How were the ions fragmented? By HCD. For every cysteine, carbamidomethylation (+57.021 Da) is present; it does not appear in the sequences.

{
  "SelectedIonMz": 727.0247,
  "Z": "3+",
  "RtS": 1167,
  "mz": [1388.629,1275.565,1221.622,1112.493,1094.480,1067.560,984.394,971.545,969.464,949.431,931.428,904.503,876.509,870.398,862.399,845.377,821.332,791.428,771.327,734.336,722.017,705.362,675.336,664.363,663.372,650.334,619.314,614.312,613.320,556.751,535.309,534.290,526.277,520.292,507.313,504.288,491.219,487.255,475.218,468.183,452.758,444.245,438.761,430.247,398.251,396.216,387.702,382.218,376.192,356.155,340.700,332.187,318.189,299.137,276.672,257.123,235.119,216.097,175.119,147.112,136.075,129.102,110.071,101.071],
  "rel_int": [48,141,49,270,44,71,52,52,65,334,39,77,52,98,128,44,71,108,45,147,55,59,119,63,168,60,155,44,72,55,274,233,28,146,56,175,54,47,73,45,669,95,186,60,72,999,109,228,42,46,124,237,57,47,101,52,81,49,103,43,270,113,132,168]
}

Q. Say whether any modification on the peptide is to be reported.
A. Modifications to report: none.

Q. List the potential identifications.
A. RLQHQQLYYSQDDSNRK
P(correct): 99%
Runners-up: n/a

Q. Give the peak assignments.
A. 101.071 Imm-Q | 110.071 Imm-H | 129.102 y(1)-18 | 136.075 Imm-Y | 147.112 y(1) | 216.097 internal SQ | 257.123 internal QQ | 332.187 b(5)^2 | 387.702 b(6)-17^2 | 396.216 b(6)^2 | 398.251 b(3) | 444.245 b(7)-17^2 | 452.758 b(7)^2 | 475.218 y(8)^2 | 504.288 y(4) | 507.313 a(4) | 534.290 b(8)^2 | 535.309 b(4) | 556.751 y(9)^2 | 619.314 y(5) | 650.334 b(10)-18^2 | 663.372 b(5) | 734.336 y(6) | 791.428 b(6) | 845.377 y(7)-17 | 862.399 y(7) | 876.509 a(7) | 904.503 b(7) | 931.428 y(8)-18 | 949.431 y(8) | 1094.480 y(9)-18 | 1112.493 y(9) | 1275.565 y(10) | 1388.629 y(11)

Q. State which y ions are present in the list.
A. y1, y4, y5, y6, y7, y8, y9, y10 and y11.

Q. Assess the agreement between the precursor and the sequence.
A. The calculated m/z is 727.0262, so the error is -2.0 ppm.